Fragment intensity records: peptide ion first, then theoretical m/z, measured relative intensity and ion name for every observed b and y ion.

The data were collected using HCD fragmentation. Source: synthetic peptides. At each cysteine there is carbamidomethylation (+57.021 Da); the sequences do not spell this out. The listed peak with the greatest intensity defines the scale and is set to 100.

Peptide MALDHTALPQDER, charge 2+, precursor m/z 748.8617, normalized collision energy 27
[
644.2998: 100 = y5,
304.1616: 81 = y2,
929.4687: 74 = y8,
740.3396: 73 = b7,
828.4210: 55 = y7,
853.4236: 53 = b8,
757.3839: 41 = y6,
533.7675: 36 = y9^2,
669.3025: 29 = b6,
568.2548: 27 = b5,
591.2809: 27 = y10^2,
647.8229: 27 = y11^2,
1193.5619: 22 = b11,
1066.5276: 21 = y9,
203.0849: 17 = b2,
1181.5546: 15 = y10,
683.3415: 14 = y12^2,
175.1190: 12 = y1,
431.1959: 9 = b4,
316.1689: 5 = b3
]

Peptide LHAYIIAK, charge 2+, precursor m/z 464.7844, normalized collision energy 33
[
408.2423: 100 = y7^2,
251.1503: 89 = b2,
678.4185: 57 = y6,
485.2507: 54 = b4,
218.1499: 49 = y2,
147.1128: 47 = y1,
598.3348: 46 = b5,
322.1874: 34 = b3,
331.2340: 26 = y3,
607.3813: 15 = y5,
444.3181: 10 = y4,
711.4188: 7 = b6,
815.4774: 6 = y7,
782.4559: 2 = b7
]

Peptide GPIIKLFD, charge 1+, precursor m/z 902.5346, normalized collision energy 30
[
268.1656: 100 = b3,
622.4286: 87 = b6,
381.2496: 58 = b4,
522.2922: 47 = y4,
769.4971: 30 = b7,
155.0815: 19 = b2,
509.3446: 18 = b5,
635.3763: 17 = y5,
281.1132: 6 = y2
]

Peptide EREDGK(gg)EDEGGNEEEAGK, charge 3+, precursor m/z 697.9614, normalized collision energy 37
[
890.3850: 100 = y9,
530.2205: 70 = b4,
275.1714: 65 = y3,
204.1343: 53 = y2,
587.2420: 49 = b5,
404.2140: 37 = y4,
533.2566: 35 = y5,
833.3635: 33 = y8,
662.2991: 24 = y6,
1019.4276: 24 = y10,
1134.4546: 24 = y11,
958.4225: 22 = b7,
829.3799: 20 = b6,
147.1128: 19 = y1,
1073.4495: 17 = b8,
415.1936: 15 = b3,
776.3421: 15 = y7,
286.1510: 12 = b2,
479.7149: 7 = b7^2,
537.2283: 6 = b8^2,
658.7711: 5 = b11^2,
1202.4919: 5 = b9,
601.7496: 4 = b9^2,
630.2604: 4 = b10^2,
715.7925: 3 = b12^2,
1316.5349: 3 = b11
]

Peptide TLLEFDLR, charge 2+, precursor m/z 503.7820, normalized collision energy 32
[
792.4250: 100 = y6,
288.2030: 54 = y2,
215.1390: 47 = b2,
679.3409: 45 = y5,
550.2984: 24 = y4,
175.1190: 6 = y1,
328.2231: 4 = b3,
403.2299: 4 = y3,
905.5091: 3 = y7
]

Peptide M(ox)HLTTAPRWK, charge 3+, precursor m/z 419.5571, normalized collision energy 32
[
586.3460: 100 = y4,
285.1016: 23 = b2,
293.6766: 22 = y4^2,
657.3831: 20 = y5,
758.4308: 19 = y6,
398.1856: 14 = b3,
859.4785: 13 = y7,
499.2333: 8 = b4,
430.2429: 7 = y7^2,
486.7849: 7 = y8^2,
147.1128: 6 = y1,
329.1952: 6 = y5^2,
489.2932: 6 = y3,
379.7190: 4 = y6^2,
555.3143: 4 = y9^2,
600.2810: 4 = b5,
333.1921: 3 = y2,
462.7396: 2 = b8^2,
972.5625: 2 = y8
]

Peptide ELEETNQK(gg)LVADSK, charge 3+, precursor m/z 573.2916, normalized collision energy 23
[
632.3614: 100 = y6,
519.2773: 93 = y5,
738.3704: 80 = y12^2,
609.3279: 59 = y10^2,
420.2089: 51 = y4,
673.8492: 48 = y11^2,
234.1448: 34 = y2,
437.7533: 31 = y7^2,
558.8040: 27 = y9^2,
243.1339: 13 = b2,
501.7826: 13 = y8^2,
349.1718: 11 = y3,
316.6843: 8 = y6^2,
844.3683: 8 = b7,
543.7567: 6 = b8^2,
260.1423: 5 = y5^2,
372.1765: 4 = b3,
600.2988: 4 = b9^2,
794.9125: 4 = y13^2,
874.4993: 4 = y7,
147.1128: 3 = y1,
742.8650: 2 = b12^2,
649.8329: 1 = b10^2,
1002.5579: 1 = y8,
1086.5062: 1 = b8,
1199.5902: 1 = b9
]

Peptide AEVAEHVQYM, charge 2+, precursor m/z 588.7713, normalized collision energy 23
[
864.4210: 100 = b8,
313.1216: 86 = y2,
201.0870: 57 = b2,
976.4557: 43 = y8,
150.0583: 38 = y1,
1027.4844: 37 = b9,
877.3873: 36 = y7,
514.2458: 21 = b9^2,
300.1554: 16 = b3,
736.3624: 16 = b7,
432.7141: 14 = b8^2,
488.7315: 12 = y8^2,
806.3502: 8 = y6,
637.2940: 6 = b6,
441.1802: 5 = y3,
371.1925: 4 = b4,
540.2487: 2 = y4
]

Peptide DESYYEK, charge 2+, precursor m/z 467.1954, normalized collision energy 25
[
689.3141: 100 = y5,
245.0768: 42 = b2,
439.2187: 21 = y3,
602.2820: 19 = y4,
147.1128: 13 = y1,
276.1554: 12 = y2,
818.3567: 5 = y6,
332.1089: 4 = b3,
301.6447: 1 = y4^2,
345.1607: 1 = y5^2
]

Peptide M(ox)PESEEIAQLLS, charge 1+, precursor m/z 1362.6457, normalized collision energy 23
[
1144.5190: 100 = b10,
1257.6031: 83 = b11,
1031.4351: 51 = b9,
832.3393: 39 = b7,
903.3764: 31 = b8,
719.2552: 14 = b6,
590.2126: 4 = b5,
1118.5576: 2 = y10,
374.1380: 1 = b3,
989.5150: 1 = y9
]

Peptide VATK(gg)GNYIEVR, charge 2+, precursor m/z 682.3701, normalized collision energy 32
[
850.4418: 100 = y7,
597.3173: 25 = y9^2,
793.4203: 20 = y6,
274.1874: 19 = y2,
1092.5796: 18 = y8,
1193.6273: 18 = y9,
403.2299: 16 = y3,
171.1128: 14 = b2,
175.1190: 14 = y1,
546.7935: 14 = y8^2,
679.3774: 13 = y5,
516.3140: 12 = y4,
632.8359: 5 = y10^2,
272.1605: 4 = b3
]

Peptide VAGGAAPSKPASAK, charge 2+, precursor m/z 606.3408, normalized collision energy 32
[
785.4516: 100 = y8,
521.2880: 42 = y12^2,
556.8066: 37 = y13^2,
473.2718: 28 = y5,
856.4887: 27 = y9,
1041.5687: 22 = y12,
393.2294: 18 = y8^2,
171.1128: 16 = b2,
356.1928: 14 = b5,
428.7480: 12 = y9^2,
427.2299: 11 = b6,
492.7773: 9 = y11^2,
285.1557: 7 = b4,
927.5258: 6 = y10,
147.1128: 5 = y1,
688.3988: 5 = y7,
228.1343: 4 = b3,
601.3668: 4 = y6,
984.5472: 4 = y11,
1112.6058: 4 = y13,
218.1499: 3 = y2,
305.1819: 3 = y3,
464.2665: 3 = y10^2,
1065.5687: 1 = b13
]

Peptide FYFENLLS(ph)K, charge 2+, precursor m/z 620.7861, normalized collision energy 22
[
930.4332: 100 = y7,
311.1390: 69 = b2,
783.3648: 15 = y6,
654.3222: 13 = y5,
458.2074: 9 = b3,
1093.4966: 9 = y8,
314.1112: 8 = y2,
427.1952: 6 = y3,
547.2519: 6 = y8^2,
587.2500: 6 = b4,
465.7202: 5 = y7^2,
540.2793: 4 = y4,
814.3770: 4 = b6,
927.4611: 3 = b7,
147.1128: 2 = y1
]